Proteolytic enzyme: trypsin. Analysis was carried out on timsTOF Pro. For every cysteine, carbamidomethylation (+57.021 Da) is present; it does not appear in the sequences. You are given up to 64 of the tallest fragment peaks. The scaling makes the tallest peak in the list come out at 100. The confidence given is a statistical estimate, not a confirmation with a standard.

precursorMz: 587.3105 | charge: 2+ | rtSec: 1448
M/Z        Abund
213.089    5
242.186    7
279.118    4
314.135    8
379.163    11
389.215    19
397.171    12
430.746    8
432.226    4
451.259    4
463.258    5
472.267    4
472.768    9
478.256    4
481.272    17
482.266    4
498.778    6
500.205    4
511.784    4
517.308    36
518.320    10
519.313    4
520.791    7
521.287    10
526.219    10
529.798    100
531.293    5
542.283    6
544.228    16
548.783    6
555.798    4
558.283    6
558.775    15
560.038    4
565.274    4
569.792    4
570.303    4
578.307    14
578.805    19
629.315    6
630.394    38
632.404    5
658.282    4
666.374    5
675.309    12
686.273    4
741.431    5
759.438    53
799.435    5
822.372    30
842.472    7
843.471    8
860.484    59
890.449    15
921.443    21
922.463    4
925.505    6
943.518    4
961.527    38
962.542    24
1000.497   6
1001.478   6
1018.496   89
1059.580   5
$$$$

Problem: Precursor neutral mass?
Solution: 1172.606 Da, which is the difference m/z − 1.00728 multiplied by 2.

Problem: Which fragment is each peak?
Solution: 389.215 -> y3 +VDR, 517.308 -> y4 +K, 630.394 -> y5 +I, 759.438 -> y6 +E, 860.484 -> y7 +T, 430.746 -> y7++, 961.527 -> y8 +T, 481.272 -> y8++, 529.798 -> y9++ +P, 213.089 -> b2 +DP, 314.135 -> b3 +T, 544.228 -> b5 +TE, 741.431 -> y6-H2O, 842.472 -> y7-H2O, 943.518 -> y8-H2O, 472.267 -> y8-H2O++, 520.791 -> y9-H2O++, 521.287 -> y9-NH3++, 397.171 -> b4-H2O, 526.219 -> b5-H2O, 578.307 -> precursor-H2O++, 578.805 -> precursor-NH3++, 242.186 -> internal-IK, 542.283 -> internal-PTTEI

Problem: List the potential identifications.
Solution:
  DPTTEIKVDR (very high)
Likely co-fragmented peptide: GPPVFNEQER (2+, m/z 586.79): 675.309 -> y5, 822.372 -> y6, 921.443 -> y7, 1018.496 -> y8